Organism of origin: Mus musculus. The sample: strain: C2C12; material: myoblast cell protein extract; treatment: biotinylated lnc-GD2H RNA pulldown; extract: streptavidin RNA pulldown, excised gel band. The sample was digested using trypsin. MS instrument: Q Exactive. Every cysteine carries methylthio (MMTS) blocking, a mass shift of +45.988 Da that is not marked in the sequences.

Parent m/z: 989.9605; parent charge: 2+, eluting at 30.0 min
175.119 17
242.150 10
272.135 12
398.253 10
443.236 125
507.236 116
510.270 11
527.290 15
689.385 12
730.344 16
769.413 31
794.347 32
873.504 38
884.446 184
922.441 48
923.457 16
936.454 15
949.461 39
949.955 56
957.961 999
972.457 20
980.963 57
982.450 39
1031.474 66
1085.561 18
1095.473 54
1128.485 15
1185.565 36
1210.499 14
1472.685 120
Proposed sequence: LQRELEDATETADAM[Oxidation]NR
Probability correct: 0.99
Modifications: oxidation on M15 | Formula: C78H131N25O33S | Theoretical neutral mass: 1977.9062 Da | Precursor error: +0.1 ppm | Intensity explained: 86% | Cleavages seen: 8 of 16 | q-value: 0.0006 | Taxon: Mus musculus | Neutral mass: 1977.906 Da | Stretches of unproven order: L1-Q2, L5-E6, A8-E10, T11-D13, A14-N16
Fragment assignments: 175.119: y1; 242.150: b2; 272.135: y2-17; 398.253: b3; 443.236: y4-64; 507.236: y4; 510.270: b4-17; 527.290: b4; 730.344: y7-64; 769.413: b6; 794.347: y7; 884.446: b7; 957.961: precursor-64(2+); 980.963: precursor-18(2+); 1031.474: y10-64; 1095.473: y10; 1185.565: b10; 1210.499: y11; 1472.685: b13